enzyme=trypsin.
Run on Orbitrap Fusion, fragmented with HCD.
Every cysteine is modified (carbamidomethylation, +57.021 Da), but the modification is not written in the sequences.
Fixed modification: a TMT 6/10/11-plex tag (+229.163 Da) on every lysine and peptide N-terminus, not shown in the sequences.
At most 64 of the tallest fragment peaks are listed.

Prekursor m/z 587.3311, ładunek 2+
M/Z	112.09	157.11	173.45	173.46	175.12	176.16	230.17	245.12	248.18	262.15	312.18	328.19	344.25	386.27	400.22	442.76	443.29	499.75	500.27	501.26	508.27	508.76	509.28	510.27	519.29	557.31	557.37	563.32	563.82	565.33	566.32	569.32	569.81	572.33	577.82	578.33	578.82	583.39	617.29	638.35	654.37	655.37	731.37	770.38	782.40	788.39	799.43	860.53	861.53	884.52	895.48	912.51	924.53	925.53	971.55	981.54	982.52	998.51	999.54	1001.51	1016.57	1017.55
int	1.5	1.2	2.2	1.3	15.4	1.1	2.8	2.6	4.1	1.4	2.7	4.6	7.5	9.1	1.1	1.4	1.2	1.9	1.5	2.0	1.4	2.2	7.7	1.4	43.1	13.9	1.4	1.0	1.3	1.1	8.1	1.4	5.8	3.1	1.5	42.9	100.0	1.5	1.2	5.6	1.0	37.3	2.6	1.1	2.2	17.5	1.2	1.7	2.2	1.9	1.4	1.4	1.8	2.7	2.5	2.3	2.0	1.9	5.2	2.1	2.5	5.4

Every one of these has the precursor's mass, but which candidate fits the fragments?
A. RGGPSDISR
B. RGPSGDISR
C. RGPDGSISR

C.

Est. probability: 99%
Identified fragments: 112.09: immonium R-NH3, 157.11: y1-H2O+, 175.12: y1+, 230.17: intact tag, 245.12: y2-NH3+, 262.15: y2+, 328.19: b4++, 386.27: b1+, 400.22: b6++, 443.29: b2+, 500.27: b8++, 519.29: y5+, 578.33: prec-H2O++, 578.82: prec-NH3++, 617.29: y6-NH3+, 638.35: b4-NH3+, 655.37: b4+, 731.37: y7+, 770.38: y8-H2O+, 782.40: b6-NH3+, 788.39: y8+, 799.43: b6+, 884.52: a7+, 895.48: b7-NH3+, 912.51: b7+, 971.55: a8+, 981.54: b8-H2O+, 999.54: b8+